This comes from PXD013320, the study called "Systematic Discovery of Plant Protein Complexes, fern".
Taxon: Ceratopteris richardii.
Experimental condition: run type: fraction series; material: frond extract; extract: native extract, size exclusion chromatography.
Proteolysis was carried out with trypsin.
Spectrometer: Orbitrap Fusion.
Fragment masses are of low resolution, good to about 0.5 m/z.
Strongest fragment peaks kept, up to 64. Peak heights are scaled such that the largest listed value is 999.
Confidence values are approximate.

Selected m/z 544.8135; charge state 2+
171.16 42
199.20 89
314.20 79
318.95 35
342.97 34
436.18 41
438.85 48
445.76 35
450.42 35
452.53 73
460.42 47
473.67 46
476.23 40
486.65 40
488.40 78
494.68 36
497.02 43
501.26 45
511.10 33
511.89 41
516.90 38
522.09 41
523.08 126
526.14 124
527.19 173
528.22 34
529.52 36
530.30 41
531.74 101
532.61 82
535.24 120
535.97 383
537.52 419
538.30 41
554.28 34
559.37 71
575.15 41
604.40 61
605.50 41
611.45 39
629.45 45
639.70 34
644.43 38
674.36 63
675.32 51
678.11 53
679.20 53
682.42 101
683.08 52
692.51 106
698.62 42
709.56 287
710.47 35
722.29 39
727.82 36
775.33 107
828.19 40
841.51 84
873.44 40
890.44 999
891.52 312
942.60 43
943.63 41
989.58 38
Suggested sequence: VVDTDVLVTK
ID confidence: 0.99
Other contenders: none
Mods: none
Molecular formula: C48H85N11O17
Mass error: -0.0 ppm
Share of listed intensity explained: 44%
Backbone bonds with an ion: 8 of 9
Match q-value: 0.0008
Interpreted peaks: a2 at 171.16 | b2 at 199.20 | b3 at 314.20 | y8^2+ at 445.76 | y4 at 460.42 | b5 at 530.30 | p-H2O^2+ at 535.97 | y5 at 559.37 | b6 at 629.45 | y6 at 674.36 | y7 at 775.33 | b8 at 841.51 | y8-NH3 at 873.44 | y8 at 890.44 | y8 13C at 891.52 | b9 at 942.60 | y9 at 989.58